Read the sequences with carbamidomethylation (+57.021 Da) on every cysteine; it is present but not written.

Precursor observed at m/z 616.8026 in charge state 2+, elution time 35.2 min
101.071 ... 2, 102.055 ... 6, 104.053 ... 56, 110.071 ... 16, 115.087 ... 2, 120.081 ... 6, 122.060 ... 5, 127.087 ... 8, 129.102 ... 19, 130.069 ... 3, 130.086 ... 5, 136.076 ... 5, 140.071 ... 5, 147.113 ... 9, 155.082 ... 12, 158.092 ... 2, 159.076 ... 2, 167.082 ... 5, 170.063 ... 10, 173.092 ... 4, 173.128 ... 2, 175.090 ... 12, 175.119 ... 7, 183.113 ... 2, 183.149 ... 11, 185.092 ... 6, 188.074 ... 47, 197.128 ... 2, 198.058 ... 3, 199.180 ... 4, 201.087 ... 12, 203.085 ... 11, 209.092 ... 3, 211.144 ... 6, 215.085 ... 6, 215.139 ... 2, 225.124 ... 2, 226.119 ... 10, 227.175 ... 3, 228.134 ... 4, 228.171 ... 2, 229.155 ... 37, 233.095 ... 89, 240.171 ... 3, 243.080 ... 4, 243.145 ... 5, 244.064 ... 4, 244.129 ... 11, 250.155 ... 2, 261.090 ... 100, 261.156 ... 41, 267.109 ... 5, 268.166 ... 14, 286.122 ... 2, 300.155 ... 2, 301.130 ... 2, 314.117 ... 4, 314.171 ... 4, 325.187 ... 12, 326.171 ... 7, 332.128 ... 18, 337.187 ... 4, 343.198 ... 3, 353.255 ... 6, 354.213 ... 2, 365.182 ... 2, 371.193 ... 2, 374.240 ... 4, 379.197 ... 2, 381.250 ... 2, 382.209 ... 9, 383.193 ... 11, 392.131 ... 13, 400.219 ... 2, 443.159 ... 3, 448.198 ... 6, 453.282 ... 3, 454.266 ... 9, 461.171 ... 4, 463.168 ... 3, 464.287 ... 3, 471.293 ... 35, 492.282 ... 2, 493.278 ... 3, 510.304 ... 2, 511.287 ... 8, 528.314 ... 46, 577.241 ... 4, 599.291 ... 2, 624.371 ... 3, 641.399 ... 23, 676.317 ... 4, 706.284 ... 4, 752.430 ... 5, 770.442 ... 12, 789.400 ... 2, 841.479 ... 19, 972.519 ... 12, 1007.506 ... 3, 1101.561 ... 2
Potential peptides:
  MEMAELGPLNK, probability 99%
Modified residues: none; Elemental formula: C52H89N13O17S2; Bond coverage: 10 of 10; Protein: Tyrosine-protein kinase SYK (SYK, P43405); Position in protein: 448-458; Species: Homo sapiens; Precursor neutral mass: 1231.591 Da; Order taken from the database: none
Interpreted peaks: 102.06: immonium E, 104.05: immonium M, 127.09: int(GP-28), 129.10: y1-18, 130.09: y1-17, 147.11: y1, 155.08: int(GP), 173.09: int(AE-28), 175.09: int(MA-28), 183.15: int(PL-28), 201.09: int(AE), 203.09: int(MA), 211.14: int(PL), 228.13: int(LN), 233.10: a2, 243.08: b2-18, 243.15: y2-18, 244.13: y2-17, 261.09: b2, 261.16: y2, 268.17: int(LGP), 300.16: int(ELG), 314.12: int(EMA-18), 314.17: int(AEL), 325.19: int(PLN), 332.13: int(EMA), 371.19: int(AELG), 374.24: y3, 381.25: int(LGPL), 382.21: int(GPLN), 392.13: b3, 453.28: y4-18, 454.27: y4-17, 461.17: int(EMAE), 463.17: b4, 471.29: y4, 511.29: y5-17, 528.31: y5, 624.37: y6-17, 641.40: y6, 752.43: y7-18, 770.44: y7, 841.48: y8, 972.52: y9, 1101.56: y10

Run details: The origin of the sample is Homo sapiens. Fragmentation technique: HCD.